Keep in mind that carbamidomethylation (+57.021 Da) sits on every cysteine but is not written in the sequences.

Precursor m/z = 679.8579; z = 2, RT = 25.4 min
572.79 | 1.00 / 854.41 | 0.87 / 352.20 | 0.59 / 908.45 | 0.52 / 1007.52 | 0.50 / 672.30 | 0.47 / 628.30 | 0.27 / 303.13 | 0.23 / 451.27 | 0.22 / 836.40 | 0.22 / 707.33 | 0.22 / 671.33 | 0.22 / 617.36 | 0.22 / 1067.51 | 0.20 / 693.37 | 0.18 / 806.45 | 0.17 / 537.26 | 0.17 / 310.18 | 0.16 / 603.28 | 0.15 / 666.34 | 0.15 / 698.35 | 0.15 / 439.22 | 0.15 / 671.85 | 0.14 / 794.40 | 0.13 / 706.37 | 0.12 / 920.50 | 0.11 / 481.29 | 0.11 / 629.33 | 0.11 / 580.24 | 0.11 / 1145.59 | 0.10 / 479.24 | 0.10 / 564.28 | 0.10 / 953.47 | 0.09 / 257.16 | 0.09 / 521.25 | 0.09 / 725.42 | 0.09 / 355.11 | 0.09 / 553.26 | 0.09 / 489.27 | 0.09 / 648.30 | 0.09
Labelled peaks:
- 572.79: y9++
- 352.20: b3+
- 908.45: y7+
- 1007.52: y8+
- 451.27: b4+
- 671.33: prec-NH3++
- 693.37: b6+
- 806.45: b7+
- 310.18: y2+
- 666.34: y5+
- 439.22: y3+
- 794.40: y6+
- 920.50: b8+
- 629.33: y10++
- 479.24: internal-HVNQ
- 564.28: y9-NH3++
- 553.26: y4+
Proposed peptides: {"TLHVNQLNEYK": "almost certain"}
PTMs: none | Elemental formula: C60H95N17O19 | Theoretical neutral mass: 1357.6990 Da | Error: +1.6 ppm

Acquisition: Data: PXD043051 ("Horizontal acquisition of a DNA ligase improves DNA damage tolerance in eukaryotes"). The biological material was derived from Adineta vaga. Sample details: material: whole animal soluble protein extract. Digestion protease: trypsin. The data come from timsTOF Pro.